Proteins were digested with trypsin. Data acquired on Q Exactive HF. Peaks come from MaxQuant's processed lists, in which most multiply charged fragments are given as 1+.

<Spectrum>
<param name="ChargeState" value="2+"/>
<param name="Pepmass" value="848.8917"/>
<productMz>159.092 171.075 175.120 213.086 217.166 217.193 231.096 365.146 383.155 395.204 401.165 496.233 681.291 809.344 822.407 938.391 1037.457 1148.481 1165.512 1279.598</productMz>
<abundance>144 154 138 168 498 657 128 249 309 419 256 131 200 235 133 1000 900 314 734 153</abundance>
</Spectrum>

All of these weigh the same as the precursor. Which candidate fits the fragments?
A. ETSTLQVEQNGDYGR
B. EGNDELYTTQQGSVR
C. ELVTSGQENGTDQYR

ETSTLQVEQNGDYGR, candidate A. Matches (b and y ions) = 8 for A, 1 for B and 1 for C.

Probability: 99%
Identified fragments: 938.391 [y8], 1037.457 [y9], 1165.512 [y10], 395.204 [y3], 1148.481 [y10-NH3], 401.165 [b4-H2O], 809.344 [y7], 681.291 [y6], 213.086 [b2-H2O], 175.120 [y1], 231.096 [b2]